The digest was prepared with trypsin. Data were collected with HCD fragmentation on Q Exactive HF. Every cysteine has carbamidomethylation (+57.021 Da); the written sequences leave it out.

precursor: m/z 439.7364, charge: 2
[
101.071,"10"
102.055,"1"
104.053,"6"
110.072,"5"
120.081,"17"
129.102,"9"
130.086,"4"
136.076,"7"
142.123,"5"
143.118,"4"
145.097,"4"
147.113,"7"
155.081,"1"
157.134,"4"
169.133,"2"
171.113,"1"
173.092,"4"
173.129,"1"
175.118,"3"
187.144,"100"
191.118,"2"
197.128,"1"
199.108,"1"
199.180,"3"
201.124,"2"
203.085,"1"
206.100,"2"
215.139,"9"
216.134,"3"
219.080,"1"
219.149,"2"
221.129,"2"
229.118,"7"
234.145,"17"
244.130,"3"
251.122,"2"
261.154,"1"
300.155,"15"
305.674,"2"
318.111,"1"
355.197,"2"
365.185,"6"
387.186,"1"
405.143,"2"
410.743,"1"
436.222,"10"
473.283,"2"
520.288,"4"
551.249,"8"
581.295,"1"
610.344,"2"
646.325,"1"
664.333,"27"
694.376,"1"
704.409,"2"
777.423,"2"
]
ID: TILDAMSK, probability 99%
Formula: C37H67N9O13S
Backbone bonds with an ion: 7 of 7
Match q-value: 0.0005
Stretches of unproven order: none
Fragment assignments: imm M 104.053, y1-H2O 129.102, y1-NH3 130.086, y1 147.113, a2 187.144, b2-H2O 197.128, LD-CO internal 201.124, AM internal 203.085, b2 215.139, y2-H2O 216.134, MS internal 219.080, LD internal 229.118, y2 234.145, LDA internal 300.155, DAM internal 318.111, y3 365.185, DAMS internal 405.143, y4 436.222, y5 551.249, y6-H2O 646.325, y6 664.333, y7 777.423